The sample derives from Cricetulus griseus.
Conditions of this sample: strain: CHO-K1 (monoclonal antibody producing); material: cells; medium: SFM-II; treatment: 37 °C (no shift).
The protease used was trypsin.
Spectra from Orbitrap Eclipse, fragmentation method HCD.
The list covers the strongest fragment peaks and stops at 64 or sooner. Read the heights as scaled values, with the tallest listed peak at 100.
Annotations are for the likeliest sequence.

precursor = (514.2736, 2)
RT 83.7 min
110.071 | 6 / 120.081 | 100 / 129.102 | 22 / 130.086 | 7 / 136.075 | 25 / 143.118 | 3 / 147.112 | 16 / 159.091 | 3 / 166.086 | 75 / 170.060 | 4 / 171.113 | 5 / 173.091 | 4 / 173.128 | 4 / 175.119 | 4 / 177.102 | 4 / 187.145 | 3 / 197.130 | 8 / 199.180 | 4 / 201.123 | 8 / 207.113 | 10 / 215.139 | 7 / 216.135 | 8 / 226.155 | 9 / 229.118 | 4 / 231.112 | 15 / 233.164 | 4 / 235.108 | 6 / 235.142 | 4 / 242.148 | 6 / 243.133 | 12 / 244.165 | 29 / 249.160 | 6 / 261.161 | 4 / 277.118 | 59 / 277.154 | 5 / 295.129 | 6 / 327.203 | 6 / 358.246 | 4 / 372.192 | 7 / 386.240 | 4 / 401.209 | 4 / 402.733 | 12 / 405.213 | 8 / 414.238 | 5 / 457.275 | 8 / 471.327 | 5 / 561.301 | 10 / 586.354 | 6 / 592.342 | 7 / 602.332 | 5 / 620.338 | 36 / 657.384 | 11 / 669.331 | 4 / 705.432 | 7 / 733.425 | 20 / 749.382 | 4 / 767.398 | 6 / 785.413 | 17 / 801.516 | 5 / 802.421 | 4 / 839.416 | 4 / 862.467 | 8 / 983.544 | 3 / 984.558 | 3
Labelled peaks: 166.09 (y1 +F), 295.13 (y2 +E), 216.14 (b2 +SK), 386.24 (b4 +GI), 457.28 (b5 +A), 620.34 (b6 +Y), 733.43 (b7 +I), 862.47 (b8 +E), 277.12 (y2-H2O), 602.33 (b6-H2O), 358.25 (a4), 592.34 (a6), 705.43 (a7), 143.12 (internal GI-CO), 171.11 (internal GI), 207.11 (internal AY-CO), 215.14 (internal IE-CO), 235.11 (internal AY), 242.15 (internal GIA), 243.13 (internal IE), 249.16 (internal YI-CO), 277.15 (internal YI), 405.21 (internal GIAY), 120.08 (immonium F), 136.08 (immonium Y)
Putative peptide: SKGIAYIEF
Est. probability: 0.99
Chemical formula: C49H74N10O14
Error: -5.8 ppm
Intensity explained: 61%
Bonds covered: 6 of 8
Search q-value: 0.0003
Observed mass: 1026.533 Da
Residues whose order the peaks leave open: S1-K2, G3-I4